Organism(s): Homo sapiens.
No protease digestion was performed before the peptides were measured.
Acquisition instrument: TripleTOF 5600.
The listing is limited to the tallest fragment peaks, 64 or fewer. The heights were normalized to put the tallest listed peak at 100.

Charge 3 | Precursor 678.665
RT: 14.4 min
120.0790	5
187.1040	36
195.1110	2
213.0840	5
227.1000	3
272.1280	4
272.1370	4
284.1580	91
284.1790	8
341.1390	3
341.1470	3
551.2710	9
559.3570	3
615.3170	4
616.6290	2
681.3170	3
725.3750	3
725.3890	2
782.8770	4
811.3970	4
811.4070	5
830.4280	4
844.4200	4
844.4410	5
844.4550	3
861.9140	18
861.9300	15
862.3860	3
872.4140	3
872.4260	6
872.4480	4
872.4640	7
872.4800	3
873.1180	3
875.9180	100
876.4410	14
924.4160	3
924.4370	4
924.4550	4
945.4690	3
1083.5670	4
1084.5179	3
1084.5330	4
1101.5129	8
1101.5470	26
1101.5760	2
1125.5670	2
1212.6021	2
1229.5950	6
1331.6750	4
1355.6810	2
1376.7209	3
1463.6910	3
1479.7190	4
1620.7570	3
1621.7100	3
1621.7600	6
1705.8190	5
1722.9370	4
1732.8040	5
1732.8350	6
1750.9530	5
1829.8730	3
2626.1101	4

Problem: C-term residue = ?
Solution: Alanine (A)

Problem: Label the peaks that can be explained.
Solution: 187.10 -> y_2, 284.16 -> y_3, 272.14 -> b_2, 1101.55 -> b_9, 551.27 -> b_9++, 1229.60 -> b_10, 615.32 -> b_10++, 1376.72 -> b_11, 1463.69 -> b_12, 782.88 -> b_13++, 1621.76 -> b_14, 811.40 -> b_14++, 875.92 -> b_15++, 924.44 -> b_16++, 725.38 -> b_6-NH3, 872.45 -> b_7-NH3, 1083.57 -> b_9-H2O, 1084.52 -> b_9-NH3, 1212.60 -> b_10-NH3, 1732.80 -> b_15-H2O, 1829.87 -> b_16-H2O, 195.11 -> int. PP, 213.08 -> int. PD, 227.10 -> int. EP, 341.15 -> int. PDQ, 120.08 -> Imm-F

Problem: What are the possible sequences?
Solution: RDLNRSFPDQFSTGEPPA [99%]

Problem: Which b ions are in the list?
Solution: b2, b9, b10, b11, b12, b13, b14, b15 and b16.

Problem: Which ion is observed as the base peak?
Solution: The m/z 875.9180 peak is b_15++, meaning the first 15 residues (RDLNRSFPDQFSTGE), charge 2+.

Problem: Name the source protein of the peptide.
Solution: Carboxypeptidase D (CPD, O75976), residues 214 to 231.

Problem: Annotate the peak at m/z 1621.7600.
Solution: The ion at m/z 1621.7600 is b_14, corresponding to the first 14 residues (RDLNRSFPDQFSTG), charge 1+.